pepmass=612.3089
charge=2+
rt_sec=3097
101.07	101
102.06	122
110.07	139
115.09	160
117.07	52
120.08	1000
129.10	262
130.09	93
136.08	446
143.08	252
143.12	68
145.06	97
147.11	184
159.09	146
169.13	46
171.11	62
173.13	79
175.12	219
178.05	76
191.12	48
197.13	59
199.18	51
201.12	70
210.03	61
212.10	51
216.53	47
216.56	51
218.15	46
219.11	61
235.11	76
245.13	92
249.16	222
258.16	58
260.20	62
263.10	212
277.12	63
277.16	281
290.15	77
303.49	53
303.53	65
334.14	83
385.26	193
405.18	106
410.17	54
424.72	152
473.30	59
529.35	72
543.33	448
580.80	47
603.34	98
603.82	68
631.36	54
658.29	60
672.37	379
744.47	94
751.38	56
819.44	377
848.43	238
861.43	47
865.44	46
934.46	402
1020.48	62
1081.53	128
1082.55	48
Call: AAFDFEGTPLR
How sure: very high, 99%
Modified residues: none; Molecular formula: C56H82N14O17; Calculated monoisotopic mass: 1222.5982 Da; Intensity explained: 51%; Cleavages seen: 7 of 10; Observed mass: 1222.603 Da; Order not shown by the fragments: G7-T8, P9-L10
Interpreted peaks:
E immonium: 102.06
a(2): 115.09
F immonium: 120.08
b(2): 143.08
y(1): 175.12
internal-AF-CO: 191.12
internal-AF: 219.11
internal-FD-CO: 235.11
internal-FD: 263.10
internal-FE: 277.12
b(3): 290.15
internal-AFD: 334.14
y(3): 385.26
b(4): 405.18
internal-FDF: 410.17
y(5): 543.33
y(6): 672.37
y(7): 819.44
y(8): 934.46
y(9): 1081.53

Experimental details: The material is from Cohnella sp. Sample conditions: strain: 56 VKM B-36720; genome: JAZDQE000000000; material: culture supernatant (secretome); extract: in-gel tryptic digest. The proteins underwent trypsin digestion. Spectra were acquired by HCD fragmentation; the instrument was Q Exactive HF.